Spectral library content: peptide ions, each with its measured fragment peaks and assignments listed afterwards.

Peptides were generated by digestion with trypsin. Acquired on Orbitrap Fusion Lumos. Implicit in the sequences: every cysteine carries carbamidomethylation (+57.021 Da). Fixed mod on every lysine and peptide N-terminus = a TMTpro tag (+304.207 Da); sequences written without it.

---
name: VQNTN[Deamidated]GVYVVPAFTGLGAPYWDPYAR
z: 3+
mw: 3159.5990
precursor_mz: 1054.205
Mz: [136.075, 169.097, 226.809, 226.824, 233.128, 235.144, 261.123, 263.138, 309.155, 316.165, 323.695, 365.215, 374.219, 376.287, 399.202, 404.281, 446.238, 451.238, 460.244, 474.234, 486.775, 495.780, 501.266, 506.270, 509.777, 532.339, 559.319, 562.226, 591.309, 591.809, 621.298, 626.327, 640.841, 641.344, 644.337, 646.383, 715.371, 729.419, 747.433, 807.375, 862.452, 919.476, 990.555, 1018.546, 1067.489, 1138.525, 1139.536, 1163.597, 1181.607, 1195.549, 1196.553, 1280.680, 1281.675, 1309.634, 1365.649, 1379.747, 1466.697, 1467.702, 1781.867, 1782.859, 1881.922, 2978.772, 2981.070, 2981.756]
relInt: [22, 9, 3, 43, 7, 7, 5, 6, 4, 9, 3, 6, 5, 3, 6, 14, 6, 12, 15, 5, 8, 9, 6, 100, 23, 15, 5, 6, 8, 9, 7, 4, 5, 5, 3, 12, 5, 4, 13, 4, 18, 33, 7, 43, 41, 5, 7, 3, 23, 23, 25, 20, 24, 5, 10, 28, 4, 6, 15, 30, 3, 3, 4, 5]
label: ["Imm-Y", "PA internal", null, null, "PY-CO internal", "VY-CO internal", "PY internal", "VY internal", null, "PAF internal", null, null, null, "a1", null, "b1", null, null, null, "PAFTG internal", null, null, null, "y4", null, "b2", null, "PYWD internal", null, null, "y5", null, null, null, null, "b3", null, "b4-H2O", "b4", "y6", "b5", "b6", "a7", "b7", "y8", "y9", null, "b8-H2O", "b8", "y10", "y10 isotope", "b9", "b9 isotope", null, "y12", "b10", "y13", "y13 isotope", "y16", "y16 isotope", null, null, null, null]
Match confidence: 99%

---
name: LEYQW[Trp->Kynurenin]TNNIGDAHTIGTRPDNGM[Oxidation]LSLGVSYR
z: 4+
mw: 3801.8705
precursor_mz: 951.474
Mz: [136.075, 146.060, 226.815, 226.831, 229.093, 230.169, 292.128, 330.142, 355.705, 413.166, 418.298, 419.735, 482.192, 547.340, 556.290, 565.295, 581.302, 621.826, 670.018, 670.337, 670.826, 679.339, 682.408, 691.350, 697.353, 710.404, 715.028, 735.878, 757.050, 778.379, 781.415, 837.467, 837.930, 838.461, 855.488, 869.928, 894.473, 926.967, 931.469, 935.724, 944.995, 947.467, 976.994, 1013.525, 1028.534, 1045.521, 1049.043, 1081.043, 1107.060, 1135.067, 1148.604, 1167.067, 1191.610, 1212.602, 1223.606, 1243.625, 1248.630, 1281.130, 1297.144, 1305.653, 1338.152, 1356.175, 1388.676, 1451.704]
relInt: [17, 10, 14, 7, 7, 6, 11, 6, 7, 8, 26, 9, 7, 87, 8, 13, 6, 8, 8, 7, 14, 13, 8, 7, 8, 62, 8, 13, 6, 7, 7, 7, 11, 75, 43, 17, 21, 25, 26, 23, 40, 36, 29, 28, 26, 18, 45, 26, 14, 100, 24, 61, 22, 13, 13, 7, 14, 12, 7, 20, 13, 13, 11, 7]
label: ["Imm-Y", null, null, null, "NN internal", null, "YQ internal", "TNN internal", null, null, "b1", null, null, "b2", null, null, "y5", null, null, null, null, null, "a3", null, "y19^3+", "b3", null, null, null, "y22^3+", "y7", null, "y16-CH4SO^2+", "b4", null, "y16^2+", null, null, null, null, "y18-CH4SO^2+", null, "y18^2+", "y19-CH4SO^2+", "b5", "y19^2+", "y20-CH4SO^2+", "y20^2+", null, "y22-CH4SO^2+", "y11-CH4SO", "y22^2+", "y23-CH4SO^2+", "y11", "y23^2+", "b7", null, null, null, null, null, null, null, null]
Match confidence: 90%